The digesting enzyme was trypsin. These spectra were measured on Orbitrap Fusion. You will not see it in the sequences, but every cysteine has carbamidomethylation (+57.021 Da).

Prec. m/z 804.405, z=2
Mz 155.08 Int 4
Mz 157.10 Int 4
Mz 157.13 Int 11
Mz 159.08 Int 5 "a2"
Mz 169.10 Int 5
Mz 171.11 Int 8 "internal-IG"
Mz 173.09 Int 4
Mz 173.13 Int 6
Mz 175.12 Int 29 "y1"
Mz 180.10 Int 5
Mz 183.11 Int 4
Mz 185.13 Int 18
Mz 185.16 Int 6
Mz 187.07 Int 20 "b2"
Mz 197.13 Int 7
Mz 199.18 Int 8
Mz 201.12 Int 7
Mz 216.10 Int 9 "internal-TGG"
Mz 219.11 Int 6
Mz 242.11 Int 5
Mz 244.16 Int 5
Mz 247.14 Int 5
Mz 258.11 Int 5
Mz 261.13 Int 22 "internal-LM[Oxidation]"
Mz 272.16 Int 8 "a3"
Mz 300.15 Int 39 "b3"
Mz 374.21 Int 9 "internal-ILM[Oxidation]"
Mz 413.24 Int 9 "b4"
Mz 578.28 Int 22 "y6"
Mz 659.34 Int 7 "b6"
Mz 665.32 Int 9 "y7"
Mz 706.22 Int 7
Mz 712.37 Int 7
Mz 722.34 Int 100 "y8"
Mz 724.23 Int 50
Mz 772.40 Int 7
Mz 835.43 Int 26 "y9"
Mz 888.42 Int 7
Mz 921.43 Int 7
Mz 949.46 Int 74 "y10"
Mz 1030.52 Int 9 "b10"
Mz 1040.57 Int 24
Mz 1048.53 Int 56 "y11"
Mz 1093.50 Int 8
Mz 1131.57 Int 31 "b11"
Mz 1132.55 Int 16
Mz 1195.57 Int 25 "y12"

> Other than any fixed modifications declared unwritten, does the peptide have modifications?
Yes. Modification(s): oxidation on M5.

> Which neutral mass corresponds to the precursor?
That works out to 1606.795 Da: (m/z − 1.00728) × 2.

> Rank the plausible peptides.
* GEILM[Oxidation]VNIGSTSTGGR (0.99)